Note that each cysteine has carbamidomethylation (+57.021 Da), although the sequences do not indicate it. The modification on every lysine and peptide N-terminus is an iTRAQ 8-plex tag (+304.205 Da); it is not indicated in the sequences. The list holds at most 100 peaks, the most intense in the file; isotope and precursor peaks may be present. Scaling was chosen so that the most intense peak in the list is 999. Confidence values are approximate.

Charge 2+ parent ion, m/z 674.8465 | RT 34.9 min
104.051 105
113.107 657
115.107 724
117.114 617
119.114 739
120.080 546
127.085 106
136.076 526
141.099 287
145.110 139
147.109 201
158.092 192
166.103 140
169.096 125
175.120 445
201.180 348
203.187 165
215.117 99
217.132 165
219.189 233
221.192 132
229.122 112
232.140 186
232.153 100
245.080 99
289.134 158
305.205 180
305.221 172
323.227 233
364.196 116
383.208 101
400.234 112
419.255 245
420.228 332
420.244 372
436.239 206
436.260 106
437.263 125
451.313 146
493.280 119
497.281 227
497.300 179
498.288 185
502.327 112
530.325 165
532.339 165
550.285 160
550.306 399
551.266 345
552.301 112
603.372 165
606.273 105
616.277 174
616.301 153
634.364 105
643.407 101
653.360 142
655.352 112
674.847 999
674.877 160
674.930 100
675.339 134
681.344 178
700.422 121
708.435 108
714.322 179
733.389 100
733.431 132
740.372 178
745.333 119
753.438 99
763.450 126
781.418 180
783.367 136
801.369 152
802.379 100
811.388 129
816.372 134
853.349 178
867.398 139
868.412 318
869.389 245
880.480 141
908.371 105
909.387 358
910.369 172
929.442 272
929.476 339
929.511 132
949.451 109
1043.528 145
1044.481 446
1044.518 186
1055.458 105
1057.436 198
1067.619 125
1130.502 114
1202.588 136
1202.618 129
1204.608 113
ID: DLAEFYMR (99%)
Modified residues: only the fixed ones; Elemental formula: C54[13C]7H93N14[15N]O17S; Monoisotopic mass: 1347.6800 Da; Mass error: -1.1 ppm; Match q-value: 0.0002; Protein match: Trafficking protein particle complex 10 (TRAPPC10, A0ABI7YYS2); Position in protein: 484-491; Protein's organism: Felis catus
Annotated peaks:
- imm. M, 104.051
- reporter, 113.107
- reporter, 115.107
- reporter, 117.114
- reporter, 119.114
- imm. Y, 136.076
- y1-NH3, 158.092
- y1, 175.120
- y2-NH3, 289.134
- b1, 420.244
- y4, 616.301
- prec 2+, 674.847
- b4, 733.389
- y5, 745.333
- y6, 816.372
- b5, 880.480
- y7, 929.442
- b6, 1043.528

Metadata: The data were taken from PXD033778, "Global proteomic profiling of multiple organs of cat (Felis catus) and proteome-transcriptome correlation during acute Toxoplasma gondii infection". The material is from Felis catus. Experimental condition: time: 7 days post-infection. Digestion protease: trypsin. Which instrument? TripleTOF 5600.